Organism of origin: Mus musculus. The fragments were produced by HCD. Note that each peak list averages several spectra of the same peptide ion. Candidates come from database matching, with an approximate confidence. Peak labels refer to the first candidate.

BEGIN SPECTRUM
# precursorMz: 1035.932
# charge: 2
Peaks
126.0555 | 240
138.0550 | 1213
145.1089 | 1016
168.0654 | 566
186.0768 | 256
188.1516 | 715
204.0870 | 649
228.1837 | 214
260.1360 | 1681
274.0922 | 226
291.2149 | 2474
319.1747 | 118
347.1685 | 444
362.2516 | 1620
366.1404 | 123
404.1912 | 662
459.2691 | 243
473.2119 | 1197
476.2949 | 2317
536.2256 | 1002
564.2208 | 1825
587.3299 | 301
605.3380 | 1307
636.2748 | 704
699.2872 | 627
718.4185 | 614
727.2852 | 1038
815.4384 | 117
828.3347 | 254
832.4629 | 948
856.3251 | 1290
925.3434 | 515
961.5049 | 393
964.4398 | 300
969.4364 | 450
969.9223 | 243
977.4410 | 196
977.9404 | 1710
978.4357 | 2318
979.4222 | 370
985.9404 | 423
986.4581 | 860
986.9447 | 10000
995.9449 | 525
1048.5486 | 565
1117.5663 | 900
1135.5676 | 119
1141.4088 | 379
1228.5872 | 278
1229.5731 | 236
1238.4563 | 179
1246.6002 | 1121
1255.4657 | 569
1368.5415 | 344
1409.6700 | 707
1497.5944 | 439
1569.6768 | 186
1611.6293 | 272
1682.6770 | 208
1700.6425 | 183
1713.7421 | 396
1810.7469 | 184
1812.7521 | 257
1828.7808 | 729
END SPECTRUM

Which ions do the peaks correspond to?
y(1) = 291.2149, y(2) = 362.2516, y(3) = 476.2949, y(4) = 605.3380, y(5) = 718.4185, y(6) = 832.4629, y(7) = 961.5049, y(8) = 1048.5486, b(1) = 260.1360, b(2) = 347.1685, b(3) = 404.1912, b(4) = 564.2208, b(5) = 727.2852, b(6) = 856.3251, y(3)-NH3 = 459.2691, y(4)-H2O = 587.3299, y(6)-NH3 = 815.4384, y(9)-H3PO4 = 1117.5663, y(10)-H3PO4 = 1246.6002, y(11)-H3PO4 = 1409.6700, y(14)-H3PO4 = 1713.7421, b(7)-H3PO4 = 925.3434, b(10)-H3PO4 = 1255.4657, b(11)-H3PO4 = 1368.5415, b(12)-H3PO4 = 1497.5944, b(13)-H3PO4 = 1611.6293, b(14)-H3PO4 = 1682.6770, a(2) = 319.1747, a(4) = 536.2256, a(5) = 699.2872, a(6) = 828.3347, precursor-H3PO4^2+ = 986.9447, tag ion = 145.1089

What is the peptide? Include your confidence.
[iTRAQ4plex]-DSGC[Carbamidomethyl]YES[Phospho]SENLENAK[iTRAQ4plex] - 95%

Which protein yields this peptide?
SAM and SH3 domain-containing protein 1 (Sash1, P59808), residues 717 to 731.